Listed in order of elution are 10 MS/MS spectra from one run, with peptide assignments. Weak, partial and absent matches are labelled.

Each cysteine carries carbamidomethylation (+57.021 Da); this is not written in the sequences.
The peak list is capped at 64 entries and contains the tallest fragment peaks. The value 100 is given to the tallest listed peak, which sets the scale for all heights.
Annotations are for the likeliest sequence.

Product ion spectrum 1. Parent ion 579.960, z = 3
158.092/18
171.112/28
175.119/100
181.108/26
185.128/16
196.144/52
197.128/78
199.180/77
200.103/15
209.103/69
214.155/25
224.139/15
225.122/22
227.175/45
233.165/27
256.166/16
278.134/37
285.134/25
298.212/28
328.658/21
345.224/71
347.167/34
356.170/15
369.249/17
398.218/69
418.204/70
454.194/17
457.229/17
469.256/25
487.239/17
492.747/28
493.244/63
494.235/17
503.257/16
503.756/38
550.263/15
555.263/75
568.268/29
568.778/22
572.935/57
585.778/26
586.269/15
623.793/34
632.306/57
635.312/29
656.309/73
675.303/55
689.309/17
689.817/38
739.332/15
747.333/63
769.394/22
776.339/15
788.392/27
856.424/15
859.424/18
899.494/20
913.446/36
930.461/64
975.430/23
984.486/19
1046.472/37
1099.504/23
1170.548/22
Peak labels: {"175.119": "y1 +R", "347.167": "y3 +GD", "418.204": "y4 +A", "555.263": "y5 +H", "278.134": "y5++", "656.309": "y6 +T", "328.658": "y6++", "769.394": "y7 +L", "856.424": "y8 +S", "913.446": "y9 +G", "457.229": "y9++", "984.486": "y10 +A", "492.747": "y10++", "1099.504": "y11 +D", "550.263": "y11++", "1170.548": "y12 +A", "585.778": "y12++", "635.312": "y13++ +V", "493.244": "y15+++ +HA", "398.218": "b3 +IFH", "469.256": "b4 +A", "158.092": "y1-NH3", "233.165": "a2", "356.170": "FHA internal"}
Suggested sequence: IFHAVADAGSLTHAGDR (near certain, 99%)
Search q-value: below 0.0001
Taxon: Ruegeria pomeroyi

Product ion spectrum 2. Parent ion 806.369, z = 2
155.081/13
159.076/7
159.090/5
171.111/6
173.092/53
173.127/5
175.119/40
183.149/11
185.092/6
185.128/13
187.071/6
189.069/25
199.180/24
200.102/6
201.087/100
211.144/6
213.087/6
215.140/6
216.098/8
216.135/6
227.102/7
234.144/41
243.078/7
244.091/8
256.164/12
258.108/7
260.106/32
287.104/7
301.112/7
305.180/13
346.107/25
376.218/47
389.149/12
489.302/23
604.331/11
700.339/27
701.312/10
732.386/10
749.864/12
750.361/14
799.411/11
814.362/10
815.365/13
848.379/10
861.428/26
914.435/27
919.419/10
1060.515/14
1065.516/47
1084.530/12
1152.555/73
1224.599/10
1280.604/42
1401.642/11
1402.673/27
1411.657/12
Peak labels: {"234.144": "y2 +SK", "305.180": "y3 +A", "376.218": "y4 +A", "489.302": "y5 +L", "604.331": "y6 +D", "732.386": "y7 +Q", "861.428": "y8 +E", "1065.516": "y10 +GF", "1152.555": "y11 +S", "1280.604": "y13 +GA", "1411.657": "y14 +M", "201.087": "b2 +AE", "389.149": "b4 +MG", "216.135": "y2-H2O", "173.092": "a2", "159.076": "AS internal", "185.128": "LA internal", "189.069": "MG internal", "216.098": "GAS internal", "244.091": "QD internal", "256.164": "LAA internal", "258.108": "EQ internal", "260.106": "MGA internal"}
Suggested sequence: AEMGASGFEQDLAASK (near certain, 99%)
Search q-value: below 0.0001
Taxon: Ruegeria pomeroyi

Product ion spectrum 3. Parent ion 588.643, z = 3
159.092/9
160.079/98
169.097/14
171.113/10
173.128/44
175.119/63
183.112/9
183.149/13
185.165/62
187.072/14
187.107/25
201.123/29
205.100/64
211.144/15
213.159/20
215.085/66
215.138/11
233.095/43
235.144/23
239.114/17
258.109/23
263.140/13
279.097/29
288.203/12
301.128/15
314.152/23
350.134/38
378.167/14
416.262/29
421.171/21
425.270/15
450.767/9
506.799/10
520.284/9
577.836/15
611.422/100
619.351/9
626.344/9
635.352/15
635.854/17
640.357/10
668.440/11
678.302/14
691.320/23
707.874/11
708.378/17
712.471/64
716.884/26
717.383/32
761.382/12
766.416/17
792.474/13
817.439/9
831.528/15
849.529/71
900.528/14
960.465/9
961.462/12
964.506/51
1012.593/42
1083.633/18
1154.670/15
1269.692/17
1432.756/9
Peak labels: {"175.119": "y1 +R", "288.203": "y2 +I", "611.422": "y5 +PLI", "712.471": "y6 +T", "849.529": "y7 +H", "425.270": "y7++", "1012.593": "y8 +Y", "506.799": "y8++", "1083.633": "y9 +A", "1154.670": "y10 +A", "577.836": "y10++", "1269.692": "y11 +D", "635.352": "y11++", "1432.756": "y12 +Y", "716.884": "y12++", "766.416": "y13++ +V", "233.095": "b2 +MT", "831.528": "y7-H2O", "416.262": "y7-H2O++", "626.344": "y11-H2O++", "707.874": "y12-H2O++", "215.085": "b2-H2O", "314.152": "b3-H2O", "205.100": "a2", "173.128": "TV-CO internal", "183.112": "TV-H2O internal", "183.149": "PL-CO internal", "187.072": "DA internal", "201.123": "TV internal", "211.144": "PL internal", "235.144": "VY-CO internal", "239.114": "HT internal", "258.109": "DAA internal", "263.140": "VY internal", "279.097": "YD internal", "301.128": "YH internal", "350.134": "YDA internal", "378.167": "VYD internal", "421.171": "YDAA internal", "635.854": "y11++ iso1", "708.378": "y12-H2O++ iso1", "717.383": "y12++ iso1"}
Suggested sequence: MTVYDAAYHTPLIIR (near certain, 99%)
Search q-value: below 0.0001
Taxon: Ruegeria pomeroyi

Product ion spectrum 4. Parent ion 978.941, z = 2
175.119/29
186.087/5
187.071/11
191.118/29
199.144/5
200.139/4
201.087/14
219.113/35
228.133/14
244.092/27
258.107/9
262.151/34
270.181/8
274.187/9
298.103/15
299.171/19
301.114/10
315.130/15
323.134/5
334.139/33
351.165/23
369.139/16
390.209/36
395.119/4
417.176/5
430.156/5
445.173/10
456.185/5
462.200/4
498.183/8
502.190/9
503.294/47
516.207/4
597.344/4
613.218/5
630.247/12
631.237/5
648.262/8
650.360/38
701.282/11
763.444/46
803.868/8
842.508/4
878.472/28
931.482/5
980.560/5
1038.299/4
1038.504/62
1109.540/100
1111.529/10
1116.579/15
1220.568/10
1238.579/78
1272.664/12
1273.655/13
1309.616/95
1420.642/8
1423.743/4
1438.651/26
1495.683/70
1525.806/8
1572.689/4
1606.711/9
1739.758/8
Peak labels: {"175.119": "y1 +R", "262.151": "y2 +S", "390.209": "y3 +Q", "503.294": "y4 +L", "650.360": "y5 +F", "763.444": "y6 +L", "878.472": "y7 +D", "1038.504": "y8 +C", "1109.540": "y9 +A", "1238.579": "y10 +E", "1309.616": "y11 +A", "1438.651": "y12 +E", "1495.683": "y13 +G", "219.113": "b2 +FA", "334.139": "b3 +D", "462.200": "b4 +Q", "648.262": "b6 +GE", "1220.568": "y10-H2O", "1420.642": "y12-H2O", "1606.711": "y14-NH3", "803.868": "y14-NH3++", "445.173": "b4-NH3", "502.190": "b5-NH3", "630.247": "b6-H2O", "631.237": "b6-NH3", "701.282": "b7-H2O", "191.118": "a2", "186.087": "QG internal", "187.071": "AD internal", "201.087": "EA internal", "244.092": "DQ internal", "258.107": "GEA internal", "301.114": "DQG internal", "315.130": "ADQ internal", "430.156": "DQGE internal"}
Suggested sequence: FADQGEAEACDLFLQSR (near certain, 99%)
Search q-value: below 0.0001
Taxon: Ruegeria pomeroyi

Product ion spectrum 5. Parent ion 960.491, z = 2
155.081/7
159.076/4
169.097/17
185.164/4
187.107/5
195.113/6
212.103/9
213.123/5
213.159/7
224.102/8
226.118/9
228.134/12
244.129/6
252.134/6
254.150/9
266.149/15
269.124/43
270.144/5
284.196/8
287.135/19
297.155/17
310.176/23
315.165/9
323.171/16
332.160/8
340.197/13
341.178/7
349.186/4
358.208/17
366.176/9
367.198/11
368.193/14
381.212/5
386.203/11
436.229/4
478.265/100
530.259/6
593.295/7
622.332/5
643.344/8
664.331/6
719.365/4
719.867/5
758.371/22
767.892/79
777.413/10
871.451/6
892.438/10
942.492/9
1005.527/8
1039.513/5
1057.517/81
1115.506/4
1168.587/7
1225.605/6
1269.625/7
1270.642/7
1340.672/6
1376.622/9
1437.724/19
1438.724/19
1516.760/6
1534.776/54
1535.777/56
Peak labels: {"310.176": "y2 +YK", "381.212": "y3 +A", "478.265": "y4 +P", "593.295": "y5 +D", "664.331": "y6 +A", "777.413": "y7 +L", "892.438": "y8 +D", "1005.527": "y9 +L", "1168.587": "y10 +Y", "1269.625": "y11 +T", "1340.672": "y12 +A", "1437.724": "y13 +P", "719.365": "y13++", "1534.776": "y14 +P", "767.892": "y14++", "228.134": "b3 +AGV", "315.165": "b4 +S", "386.203": "b5 +A", "1516.760": "y14-H2O", "297.155": "b4-H2O", "368.193": "b5-H2O", "358.208": "a5", "159.076": "SA internal", "169.097": "AP internal", "187.107": "VS internal", "195.113": "PP internal", "226.118": "GVS-H2O internal", "244.129": "GVS internal", "252.134": "PAT-H2O internal", "266.149": "APP internal", "270.144": "PAT internal", "332.160": "PAY internal", "367.198": "PPAT internal", "530.259": "PPATY internal", "643.344": "PPATYL internal", "719.867": "y13++ iso1", "1438.724": "y13 iso1", "1535.777": "y14 iso1"}
Suggested sequence: AGVSAPPATYLDLADPAYK (near certain, 99%)
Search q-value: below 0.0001
Taxon: Ruegeria pomeroyi

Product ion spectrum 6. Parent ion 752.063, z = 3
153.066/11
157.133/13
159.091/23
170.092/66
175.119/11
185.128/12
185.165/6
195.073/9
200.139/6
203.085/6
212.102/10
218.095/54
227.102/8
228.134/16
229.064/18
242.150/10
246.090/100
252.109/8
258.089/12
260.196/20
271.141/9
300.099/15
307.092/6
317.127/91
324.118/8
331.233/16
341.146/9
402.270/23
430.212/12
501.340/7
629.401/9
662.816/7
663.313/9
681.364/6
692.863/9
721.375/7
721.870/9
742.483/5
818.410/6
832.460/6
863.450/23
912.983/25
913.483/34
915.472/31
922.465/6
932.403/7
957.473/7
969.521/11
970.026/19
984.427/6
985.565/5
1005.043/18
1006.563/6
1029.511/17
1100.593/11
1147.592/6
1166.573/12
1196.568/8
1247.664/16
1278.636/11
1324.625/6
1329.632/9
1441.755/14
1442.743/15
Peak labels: {"260.196": "y2 +LK", "331.233": "y3 +A", "402.270": "y4 +A", "501.340": "y5 +V", "629.401": "y6 +Q", "742.483": "y7 +I", "985.565": "y9 +NE", "1100.593": "y10 +D", "1247.664": "y11 +F", "692.863": "y12++ +H", "721.375": "y13++ +G", "863.450": "y16++ +GNI", "912.983": "y17++ +V", "969.521": "y18++ +I", "1005.043": "y19++ +A", "246.090": "b2 +NM", "317.127": "b3 +A", "430.212": "b4 +I", "229.064": "b2-NH3", "300.099": "b3-NH3", "218.095": "a2", "157.133": "AI-CO internal", "185.128": "AI internal", "200.139": "NI-CO internal", "203.085": "MA internal", "228.134": "NI internal", "242.150": "IQ internal", "271.141": "VGN internal", "721.870": "y13++ iso1", "913.483": "y17++ iso1", "970.026": "y18++ iso1"}
Suggested sequence: NMAIVGNIGHFDNEIQVAALK (very likely, 90%)
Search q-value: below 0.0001
Taxon: Ruegeria pomeroyi
Likely interfering peptide: NPEAGTELLYHNPSYVFFR, charge 3, m/z 752.03; its peaks: y1 175.119, b2 212.102, b3 341.146, y7 915.472, y8 1029.511, y9 1166.573, y10 1329.632

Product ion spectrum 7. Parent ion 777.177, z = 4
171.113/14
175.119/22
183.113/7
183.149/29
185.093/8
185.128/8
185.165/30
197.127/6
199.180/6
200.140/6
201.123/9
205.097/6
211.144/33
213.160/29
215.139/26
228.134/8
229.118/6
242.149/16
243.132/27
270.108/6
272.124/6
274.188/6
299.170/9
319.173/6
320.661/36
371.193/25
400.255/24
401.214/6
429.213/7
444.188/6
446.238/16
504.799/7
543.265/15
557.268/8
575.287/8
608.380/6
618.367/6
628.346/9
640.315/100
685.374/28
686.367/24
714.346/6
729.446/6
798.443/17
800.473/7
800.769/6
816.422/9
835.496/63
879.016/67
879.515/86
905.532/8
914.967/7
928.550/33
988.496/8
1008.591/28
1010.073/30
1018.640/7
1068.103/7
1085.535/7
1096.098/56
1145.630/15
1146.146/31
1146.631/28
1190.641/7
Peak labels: {"175.119": "y1 +R", "319.173": "y3 +SG", "543.265": "y5 +SH", "640.315": "y6 +P", "320.661": "y6++", "1190.641": "y12", "835.496": "y16++", "879.016": "y17++ +S", "928.550": "y18++ +V", "1010.073": "y19++ +Y", "1096.098": "y21++ +GD", "1145.630": "y22++ +V", "243.132": "b2 +IE", "371.193": "b3 +Q", "575.287": "b5 +FG", "816.422": "b7 +LQ", "557.268": "b5-H2O", "215.139": "a2", "171.113": "GL internal", "183.149": "PL-CO internal", "185.093": "SP internal", "185.165": "LV-CO internal", "197.127": "VP internal", "200.140": "QV-CO internal", "205.097": "FG internal", "211.144": "PL internal", "213.160": "LV internal", "228.134": "QV internal", "242.149": "LQ internal", "272.124": "VGD internal", "299.170": "GLQ internal", "446.238": "QFGL internal", "879.515": "y17++ iso1"}
Suggested sequence: IEQFGLQVGDYVSPLLRPAGILVPSHSGR (near certain, 99%)
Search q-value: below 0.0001
Taxon: Ruegeria pomeroyi

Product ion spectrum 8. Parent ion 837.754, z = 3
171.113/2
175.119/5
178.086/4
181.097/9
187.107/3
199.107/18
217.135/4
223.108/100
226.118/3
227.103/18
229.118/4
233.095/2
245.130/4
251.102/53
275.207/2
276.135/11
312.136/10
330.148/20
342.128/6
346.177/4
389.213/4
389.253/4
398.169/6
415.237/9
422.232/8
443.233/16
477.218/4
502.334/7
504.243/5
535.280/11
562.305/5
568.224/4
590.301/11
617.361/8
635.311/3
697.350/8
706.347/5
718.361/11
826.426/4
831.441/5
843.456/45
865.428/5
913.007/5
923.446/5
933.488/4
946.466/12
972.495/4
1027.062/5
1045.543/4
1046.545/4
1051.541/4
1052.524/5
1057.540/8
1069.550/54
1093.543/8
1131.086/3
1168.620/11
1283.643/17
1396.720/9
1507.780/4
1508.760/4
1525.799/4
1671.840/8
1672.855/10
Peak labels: {"275.207": "y2 +KK", "389.253": "y3 +N", "502.334": "y4 +L", "617.361": "y5 +D", "843.456": "y7 +PE", "422.232": "y7++", "972.495": "y8 +E", "1069.550": "y9 +P", "535.280": "y9++", "1168.620": "y10 +V", "1283.643": "y11 +D", "1396.720": "y12 +I", "1671.840": "y14 +FQ", "1057.540": "y18++", "1131.086": "y19++ +F", "251.102": "b2 +SY", "398.169": "b3 +F", "826.426": "y7-NH3", "1051.541": "y9-H2O", "1052.524": "y9-NH3", "233.095": "b2-H2O", "477.218": "b4-H2O", "223.108": "a2", "171.113": "PT-CO internal", "181.097": "PT-H2O internal", "199.107": "PT internal", "217.135": "FP-CO internal", "227.103": "PE internal", "229.118": "ID internal", "245.130": "FP internal", "276.135": "FQ internal", "312.136": "PTM-H2O internal", "330.148": "PTM internal", "342.128": "PED internal", "346.177": "FPT internal", "443.233": "PTMI internal", "504.243": "FQID internal", "568.224": "PEPED internal", "590.301": "PTMIF internal", "697.350": "PEDLNK internal", "718.361": "PTMIFQ internal", "1672.855": "y14 iso1"}
Suggested sequence: SYFPTMIFQIDVPEPEDLNKK (near certain, 99%)
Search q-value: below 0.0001
Taxon: Ruegeria pomeroyi

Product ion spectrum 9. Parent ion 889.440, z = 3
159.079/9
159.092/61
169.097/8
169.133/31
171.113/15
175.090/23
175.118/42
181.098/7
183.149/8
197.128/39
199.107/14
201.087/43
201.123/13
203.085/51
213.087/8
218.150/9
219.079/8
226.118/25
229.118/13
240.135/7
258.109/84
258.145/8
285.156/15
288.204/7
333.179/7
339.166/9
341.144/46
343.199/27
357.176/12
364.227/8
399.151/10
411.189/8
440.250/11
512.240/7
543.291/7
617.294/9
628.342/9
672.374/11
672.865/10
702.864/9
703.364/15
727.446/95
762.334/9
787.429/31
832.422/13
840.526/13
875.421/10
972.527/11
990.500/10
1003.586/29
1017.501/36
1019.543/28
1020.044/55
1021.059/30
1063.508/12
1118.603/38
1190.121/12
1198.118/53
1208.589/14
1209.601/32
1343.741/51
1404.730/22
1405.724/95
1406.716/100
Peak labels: {"175.118": "y1 +R", "288.204": "y2 +L", "727.446": "y6", "364.227": "y6++", "840.526": "y7 +L", "1003.586": "y8 +Y", "1118.603": "y9 +D", "1343.741": "y11 +PQ", "672.374": "y11++", "203.085": "b2 +AM", "175.090": "a2", "341.144": "PQD internal", "343.199": "TQL internal", "357.176": "PTGT internal", "440.250": "LPTQ internal", "617.294": "PQDYL internal"}
Suggested sequence: AMVPTGTFEELM(+15.99)PQDYLPTQLLR (likely, 80%) or AM(+15.99)VPTGTFEELMPQDYLPTQLLR (long shot, 5%)
Taxon: Ruegeria pomeroyi

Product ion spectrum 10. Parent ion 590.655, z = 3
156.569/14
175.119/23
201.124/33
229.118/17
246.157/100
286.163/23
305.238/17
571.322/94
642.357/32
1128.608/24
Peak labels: {"175.119": "y1 +R", "246.157": "y2 +A", "571.322": "y5 +PLD", "286.163": "y5++", "642.357": "y6 +A", "229.118": "b2 +DL", "1128.608": "b10", "201.124": "a2"}
Suggested sequence: DLVNM(+15.99)LLAELAPLDAR (very likely, 90%)
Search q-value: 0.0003
Taxon: Ruegeria pomeroyi

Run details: The study covers Alteromonas macleodii and Ruegeria pomeroyi DSS-3. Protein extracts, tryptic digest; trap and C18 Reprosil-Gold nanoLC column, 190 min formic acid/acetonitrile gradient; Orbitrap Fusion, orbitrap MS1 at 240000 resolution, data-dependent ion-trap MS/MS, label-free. Recorded for this sample: strain: DSS-3; material: cells; medium: acetate. Proteolysis: trypsin. Data acquired on Orbitrap Fusion.